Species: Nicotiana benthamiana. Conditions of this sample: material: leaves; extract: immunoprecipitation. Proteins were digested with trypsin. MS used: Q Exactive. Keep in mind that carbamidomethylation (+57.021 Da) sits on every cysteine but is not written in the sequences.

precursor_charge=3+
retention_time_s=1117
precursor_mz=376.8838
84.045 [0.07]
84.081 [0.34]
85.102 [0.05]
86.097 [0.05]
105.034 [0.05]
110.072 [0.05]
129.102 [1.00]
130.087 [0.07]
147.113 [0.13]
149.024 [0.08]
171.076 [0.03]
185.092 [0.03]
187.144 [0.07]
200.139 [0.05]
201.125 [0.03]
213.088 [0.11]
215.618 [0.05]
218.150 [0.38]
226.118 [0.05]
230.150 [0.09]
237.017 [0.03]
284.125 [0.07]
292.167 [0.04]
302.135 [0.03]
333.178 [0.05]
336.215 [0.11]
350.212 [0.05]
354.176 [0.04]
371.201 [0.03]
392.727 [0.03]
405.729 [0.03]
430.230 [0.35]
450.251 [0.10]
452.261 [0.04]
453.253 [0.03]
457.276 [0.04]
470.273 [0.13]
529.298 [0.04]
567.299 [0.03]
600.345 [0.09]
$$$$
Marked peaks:
- y_1, 147.11
- y_2, 218.15
- y_3, 333.18
- y_4, 430.23
- y_4++, 215.62
- y_5, 529.30
- y_9++, 450.25
- b_2, 230.15
- b_6, 600.35
- b_7++, 350.21
- y_1-H2O, 129.10
- y_1-NH3, 130.09
- y_2-H2O, 200.14
- y_2-NH3, 201.13
- y_8-H2O++, 405.73
- b_6-NH3++, 292.17
- internal PDA, 284.13
- internal KAGN, 371.20
- immonium K-NH3, 84.08
Match: TKAGNKVPDAK, probability 0.99
Share of listed intensity explained: 72%
Measured neutral mass: 1127.630 Da